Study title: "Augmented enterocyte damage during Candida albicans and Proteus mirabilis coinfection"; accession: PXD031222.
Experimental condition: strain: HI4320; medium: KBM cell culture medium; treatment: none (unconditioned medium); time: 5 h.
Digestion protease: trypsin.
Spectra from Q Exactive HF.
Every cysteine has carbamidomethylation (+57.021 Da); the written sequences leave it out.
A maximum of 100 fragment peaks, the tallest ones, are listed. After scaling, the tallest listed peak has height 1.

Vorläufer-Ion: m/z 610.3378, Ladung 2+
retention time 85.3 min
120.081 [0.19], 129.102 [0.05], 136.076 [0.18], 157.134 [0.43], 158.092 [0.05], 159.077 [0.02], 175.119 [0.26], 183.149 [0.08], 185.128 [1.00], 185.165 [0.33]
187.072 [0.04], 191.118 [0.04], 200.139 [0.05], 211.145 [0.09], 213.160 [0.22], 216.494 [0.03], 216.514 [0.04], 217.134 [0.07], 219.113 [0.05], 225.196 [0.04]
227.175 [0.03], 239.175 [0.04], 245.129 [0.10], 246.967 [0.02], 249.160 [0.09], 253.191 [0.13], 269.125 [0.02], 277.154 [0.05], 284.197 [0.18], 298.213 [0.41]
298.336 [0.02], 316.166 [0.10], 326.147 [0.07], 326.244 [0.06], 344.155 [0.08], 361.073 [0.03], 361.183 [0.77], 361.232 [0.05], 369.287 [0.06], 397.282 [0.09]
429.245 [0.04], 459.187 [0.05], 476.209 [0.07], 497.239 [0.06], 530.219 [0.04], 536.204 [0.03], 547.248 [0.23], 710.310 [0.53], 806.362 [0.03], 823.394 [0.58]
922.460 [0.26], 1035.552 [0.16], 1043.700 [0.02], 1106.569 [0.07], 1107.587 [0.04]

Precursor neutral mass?
(m/z − 1.00728) × 2 = 1218.661 Da.

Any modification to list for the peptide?
None to report.

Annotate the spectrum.
175.119 y1 +R, 361.183 y3 +GE, 476.209 y4 +D, 547.248 y5 +A, 710.310 y6 +Y, 823.394 y7 +L, 922.460 y8 +V, 1035.552 y9 +L, 185.128 b2 +IA, 298.213 b3 +L, 397.282 b4 +V, 158.092 y1-17, 344.155 y3-17, 459.187 y4-17, 530.219 y5-17, 806.362 y7-17, 157.134 a2, 369.287 a4, 159.077 int. AD-28, 185.165 int. LV-28, 187.072 int. AD, 213.160 int. LV, 249.160 int. LY-28, 277.154 int. LY, 284.197 int. ALV, 326.244 int. LVL, 136.076 immonium Y

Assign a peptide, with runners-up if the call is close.
IALVLYADGER
P(correct): 99%